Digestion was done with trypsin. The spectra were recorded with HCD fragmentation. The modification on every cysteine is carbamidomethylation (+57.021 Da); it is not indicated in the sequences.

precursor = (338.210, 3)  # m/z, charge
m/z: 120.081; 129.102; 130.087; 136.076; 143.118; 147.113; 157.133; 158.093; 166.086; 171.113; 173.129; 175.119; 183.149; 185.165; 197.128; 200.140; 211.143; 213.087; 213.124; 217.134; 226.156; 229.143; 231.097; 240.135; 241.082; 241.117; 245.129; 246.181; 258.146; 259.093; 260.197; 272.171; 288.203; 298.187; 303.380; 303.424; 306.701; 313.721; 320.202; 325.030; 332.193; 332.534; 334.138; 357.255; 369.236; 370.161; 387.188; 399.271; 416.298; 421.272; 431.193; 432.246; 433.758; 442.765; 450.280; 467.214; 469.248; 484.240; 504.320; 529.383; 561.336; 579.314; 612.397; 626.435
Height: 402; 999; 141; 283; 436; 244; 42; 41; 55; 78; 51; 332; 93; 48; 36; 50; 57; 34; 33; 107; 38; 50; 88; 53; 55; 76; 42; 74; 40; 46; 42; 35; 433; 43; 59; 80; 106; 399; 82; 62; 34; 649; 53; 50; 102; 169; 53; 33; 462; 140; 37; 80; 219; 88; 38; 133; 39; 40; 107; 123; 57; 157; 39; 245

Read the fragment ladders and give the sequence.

The precursor's neutral mass is 1011.608 Da, given m/z 338.210 and charge 3+.

For the y series, read from the C-terminus and start from water plus a proton (19.018):
y1 175.119: +156.101 = R
y2 288.203: +113.084 = L/I
y3 416.298: +128.095 = K
y4 529.383: +113.085 = L/I
y5 626.435: +97.052 = P
Delta mass, final y ion to intact peptide (MH+): 386.18 = unidentified residues

Stepping through the b ions from the N-terminus, beginning from a proton (1.007):
b2 258.146: +257.139 = a gap that may be E + K, or R + T (this step gives no order)
b3 387.188: +129.042 = E
b4 484.240: +97.052 = P

That gives <gap 257.139>EPLKLR; these steps do not settle the rest. L is written for L/I.

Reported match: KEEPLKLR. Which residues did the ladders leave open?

257.139 = KE (calculated 257.138)
Peptide mass: 1011.608 Da (calculated).

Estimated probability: 0.99
Peak annotations: 158.093 = y1-NH3, 175.119 = y1, 183.149 = int. PL-CO, 200.140 = y3-NH3(2+), 211.143 = int. PL, 231.097 = int. EE-CO, 240.135 = b2-H2O, 241.082 = int. EE-H2O, 241.117 = b2-NH3, 258.146 = b2, 259.093 = int. EE, 288.203 = y2, 313.721 = y5(2+), 332.534 = parent-NH3(3+), 369.236 = y6-H2O(2+), 370.161 = b3-NH3, 387.188 = b3, 399.271 = y3-NH3, 416.298 = y3, 433.758 = y7-H2O(2+), 442.765 = y7(2+), 467.214 = b4-NH3, 484.240 = b4, 529.383 = y4, 579.314 = b5-H2O, 626.435 = y5